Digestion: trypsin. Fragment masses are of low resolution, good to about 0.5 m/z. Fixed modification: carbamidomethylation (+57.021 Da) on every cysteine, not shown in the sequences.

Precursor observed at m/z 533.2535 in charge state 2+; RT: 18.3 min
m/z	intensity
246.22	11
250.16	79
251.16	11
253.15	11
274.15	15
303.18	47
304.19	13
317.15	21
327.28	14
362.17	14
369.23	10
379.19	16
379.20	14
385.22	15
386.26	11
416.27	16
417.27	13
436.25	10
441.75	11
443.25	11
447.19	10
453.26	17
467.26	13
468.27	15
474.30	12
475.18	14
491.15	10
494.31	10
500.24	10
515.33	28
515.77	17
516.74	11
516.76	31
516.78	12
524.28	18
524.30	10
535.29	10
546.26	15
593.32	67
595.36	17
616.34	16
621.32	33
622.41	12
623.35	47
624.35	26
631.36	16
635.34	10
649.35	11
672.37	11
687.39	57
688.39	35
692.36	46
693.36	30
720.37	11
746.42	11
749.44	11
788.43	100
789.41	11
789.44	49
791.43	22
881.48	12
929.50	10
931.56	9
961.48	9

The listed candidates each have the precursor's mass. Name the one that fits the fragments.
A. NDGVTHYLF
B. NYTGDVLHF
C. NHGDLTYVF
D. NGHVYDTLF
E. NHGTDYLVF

B, NYTGDVLHF.

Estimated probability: 0.99
Fragment assignments:
788.43 y7+
250.16 a2+
687.39 y6+
303.18 y2+
515.33 y4+
524.28 parent-H2O++
379.19 b3+
416.27 y3+
362.17 b3-NH3+
789.41 y7+ M+1
436.25 b4+